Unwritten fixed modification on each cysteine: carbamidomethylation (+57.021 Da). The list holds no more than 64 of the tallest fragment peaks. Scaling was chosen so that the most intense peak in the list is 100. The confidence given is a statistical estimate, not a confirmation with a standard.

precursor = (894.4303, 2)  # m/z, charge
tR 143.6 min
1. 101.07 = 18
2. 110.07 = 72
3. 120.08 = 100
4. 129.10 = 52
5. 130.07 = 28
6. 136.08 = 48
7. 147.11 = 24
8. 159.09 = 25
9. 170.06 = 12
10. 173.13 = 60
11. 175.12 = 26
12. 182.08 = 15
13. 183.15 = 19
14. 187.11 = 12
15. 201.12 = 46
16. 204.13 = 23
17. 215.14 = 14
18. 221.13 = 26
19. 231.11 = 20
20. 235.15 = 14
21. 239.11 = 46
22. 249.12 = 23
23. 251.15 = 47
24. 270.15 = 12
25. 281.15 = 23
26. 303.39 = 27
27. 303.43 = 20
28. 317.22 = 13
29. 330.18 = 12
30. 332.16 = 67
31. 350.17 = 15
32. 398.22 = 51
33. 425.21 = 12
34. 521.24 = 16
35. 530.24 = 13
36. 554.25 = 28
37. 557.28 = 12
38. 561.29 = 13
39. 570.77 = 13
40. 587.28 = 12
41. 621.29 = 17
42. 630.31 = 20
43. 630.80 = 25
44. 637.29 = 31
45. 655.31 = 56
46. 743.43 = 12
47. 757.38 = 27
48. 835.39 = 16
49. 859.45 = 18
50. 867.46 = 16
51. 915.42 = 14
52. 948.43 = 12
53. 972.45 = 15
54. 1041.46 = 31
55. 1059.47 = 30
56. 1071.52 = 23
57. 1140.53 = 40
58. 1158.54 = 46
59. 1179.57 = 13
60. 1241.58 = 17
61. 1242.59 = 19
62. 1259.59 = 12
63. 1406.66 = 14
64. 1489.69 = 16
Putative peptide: THSVETPYGSVTFTVY - confident, 99%
Formula: C82H118N18O27 | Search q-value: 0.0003 | Protein: Protein NDRG2 (NDRG2, Q9UN36) | Location: 40-55 | Species: Homo sapiens | Neutral mass: 1786.846 Da
Peak identities: 120.08 -> imm(F), 110.07 -> imm(H), 332.16 -> internal TFT-H2O, 173.13 -> internal VT-CO, 655.31 -> b6, 136.08 -> imm(Y), 239.11 -> b2, 201.12 -> internal VT, 1158.54 -> b11, 1140.53 -> b11-H2O, 637.29 -> b6-H2O, 1041.46 -> b10-H2O, 1059.47 -> b10, 554.25 -> b5, 221.13 -> internal TF-CO, 281.15 -> y2, 249.12 -> internal TF, 630.31 -> y5, 231.11 -> internal TF-H2O, 1242.59 -> b12-H2O isotope, 1241.58 -> b12-H2O, 621.29 -> b12-H2O^2, 1489.69 -> b14-H2O, 521.24 -> b10-H2O^2, 182.08 -> y1, 972.45 -> b9, 350.17 -> internal TFT, 915.42 -> b8, 1406.66 -> b13, 530.24 -> b10^2, 570.77 -> b11-H2O^2, 1259.59 -> b12, 187.11 -> internal SV, 425.21 -> b4

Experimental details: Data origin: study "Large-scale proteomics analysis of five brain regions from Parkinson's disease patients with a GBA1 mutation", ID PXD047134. This sample is of Homo sapiens origin. The peptides come from proteins digested with trypsin. Fragment spectra were generated by HCD and measured on Q Exactive HF.